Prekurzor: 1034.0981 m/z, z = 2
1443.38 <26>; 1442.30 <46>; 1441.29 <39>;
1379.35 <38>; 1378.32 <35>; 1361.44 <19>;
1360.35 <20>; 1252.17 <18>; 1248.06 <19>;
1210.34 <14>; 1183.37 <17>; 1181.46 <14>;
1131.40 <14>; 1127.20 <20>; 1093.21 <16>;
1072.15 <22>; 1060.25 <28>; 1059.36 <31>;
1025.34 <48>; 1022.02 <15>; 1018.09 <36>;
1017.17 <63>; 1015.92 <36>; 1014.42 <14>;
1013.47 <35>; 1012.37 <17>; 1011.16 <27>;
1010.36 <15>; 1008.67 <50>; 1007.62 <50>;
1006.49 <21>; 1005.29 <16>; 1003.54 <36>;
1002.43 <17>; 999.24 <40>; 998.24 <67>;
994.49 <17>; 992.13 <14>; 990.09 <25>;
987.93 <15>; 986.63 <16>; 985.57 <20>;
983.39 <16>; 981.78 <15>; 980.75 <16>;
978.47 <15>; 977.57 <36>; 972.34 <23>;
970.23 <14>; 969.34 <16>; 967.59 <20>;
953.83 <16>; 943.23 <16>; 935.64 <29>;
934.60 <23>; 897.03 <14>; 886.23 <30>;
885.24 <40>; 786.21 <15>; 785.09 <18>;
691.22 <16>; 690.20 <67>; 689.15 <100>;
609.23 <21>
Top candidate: LAILNTPLTASSPVPGLFQK
Est. probability: 90%
Monoisotopic mass: 2066.1776 Da
Backbone bonds with an ion: 5 of 19
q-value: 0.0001
Neutral mass: 2066.182 Da
Order not fixed by the main ion series: A2-A10, P13-V14, P15-K20
Explained peaks: b_6-NH3 at 609.23, y_6 at 689.15, y_8 at 885.24, y_9 at 972.34, y_19++ at 977.57, y_10 at 1059.36

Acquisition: Proteins were cut into peptides with trypsin. Note that fragmentation was by CID. Low-resolution MS/MS; allow 0.5 m/z on fragment masses.